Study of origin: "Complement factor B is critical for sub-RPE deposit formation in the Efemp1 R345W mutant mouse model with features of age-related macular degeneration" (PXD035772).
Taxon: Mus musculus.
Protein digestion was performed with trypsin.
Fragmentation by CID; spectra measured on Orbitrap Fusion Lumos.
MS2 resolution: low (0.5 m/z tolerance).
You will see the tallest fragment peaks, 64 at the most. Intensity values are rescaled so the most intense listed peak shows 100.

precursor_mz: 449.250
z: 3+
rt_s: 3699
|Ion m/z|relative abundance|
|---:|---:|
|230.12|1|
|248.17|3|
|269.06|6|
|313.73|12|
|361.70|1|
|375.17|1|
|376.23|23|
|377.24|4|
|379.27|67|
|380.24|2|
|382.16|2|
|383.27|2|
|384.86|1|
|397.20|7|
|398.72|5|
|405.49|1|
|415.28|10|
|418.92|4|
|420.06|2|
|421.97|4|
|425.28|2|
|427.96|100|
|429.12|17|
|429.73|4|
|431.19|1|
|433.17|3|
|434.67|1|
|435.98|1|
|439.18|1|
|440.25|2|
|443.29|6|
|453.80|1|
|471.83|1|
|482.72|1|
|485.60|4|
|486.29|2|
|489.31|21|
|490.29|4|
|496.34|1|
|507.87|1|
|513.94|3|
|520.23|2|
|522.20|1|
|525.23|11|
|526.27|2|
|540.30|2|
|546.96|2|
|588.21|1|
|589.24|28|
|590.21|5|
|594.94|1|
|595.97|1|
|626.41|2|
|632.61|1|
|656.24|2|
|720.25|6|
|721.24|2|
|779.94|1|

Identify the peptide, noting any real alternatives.
#1 [+229.1629]-M[+15.9949]PDMHIK[+229.1629], 0.98

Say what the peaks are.
m/z 313.73: y3^2+
m/z 376.23: y1
m/z 379.27: y4^2+
m/z 427.96: y5-H2O^2+
m/z 489.31: y2
m/z 490.29: y2 iso1
m/z 589.24: b3
m/z 590.21: b3 iso1
m/z 720.25: b4
m/z 721.24: b4 iso1

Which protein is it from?
AHNAK nucleoprotein (Ahnak, E9Q616), residues 4227 to 4233.

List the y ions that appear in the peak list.
y1, y2, y3 and y4.